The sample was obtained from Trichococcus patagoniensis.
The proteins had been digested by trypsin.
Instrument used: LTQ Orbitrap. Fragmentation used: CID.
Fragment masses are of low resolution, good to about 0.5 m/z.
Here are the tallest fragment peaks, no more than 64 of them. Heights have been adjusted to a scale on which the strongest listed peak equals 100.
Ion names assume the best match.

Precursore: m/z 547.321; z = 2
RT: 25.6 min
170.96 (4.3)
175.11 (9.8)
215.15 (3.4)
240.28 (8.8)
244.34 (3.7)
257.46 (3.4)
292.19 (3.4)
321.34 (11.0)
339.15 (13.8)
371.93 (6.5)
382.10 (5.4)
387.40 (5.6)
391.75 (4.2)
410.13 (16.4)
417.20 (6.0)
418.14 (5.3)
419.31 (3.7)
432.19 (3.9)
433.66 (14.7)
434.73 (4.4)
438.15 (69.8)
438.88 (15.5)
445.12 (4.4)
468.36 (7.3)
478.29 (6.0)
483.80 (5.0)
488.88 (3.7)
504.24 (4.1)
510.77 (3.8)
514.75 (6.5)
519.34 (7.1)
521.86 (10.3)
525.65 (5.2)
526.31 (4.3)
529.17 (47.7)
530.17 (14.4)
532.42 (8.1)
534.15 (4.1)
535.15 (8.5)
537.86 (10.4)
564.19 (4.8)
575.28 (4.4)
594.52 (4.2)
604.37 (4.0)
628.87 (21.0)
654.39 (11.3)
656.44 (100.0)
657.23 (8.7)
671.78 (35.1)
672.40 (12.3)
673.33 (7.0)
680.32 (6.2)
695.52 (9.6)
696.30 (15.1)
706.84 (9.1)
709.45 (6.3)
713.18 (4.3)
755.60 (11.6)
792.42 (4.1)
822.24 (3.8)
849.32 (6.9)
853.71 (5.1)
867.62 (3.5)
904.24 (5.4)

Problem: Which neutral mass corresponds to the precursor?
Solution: Using (m/z − 1.00728) × 2, the mass is 1092.627 Da.

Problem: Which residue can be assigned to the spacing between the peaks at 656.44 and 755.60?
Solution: Subtraction gives 99.16, which matches the residue mass of valine (V) (99.07).

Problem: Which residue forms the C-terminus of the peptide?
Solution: Arginine [R].

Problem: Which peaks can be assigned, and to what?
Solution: 175.11 y1, 387.40 y3, 656.44 y6, 755.60 y7, 240.28 b2, 339.15 b3, 438.15 b4, 535.15 b5, 321.34 b3-H2O, 575.28 b6-NH3, 410.13 a4

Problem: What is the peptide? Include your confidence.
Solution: {"[Gln->pyro-Glu]-QKVVPGDVLR": "very likely"}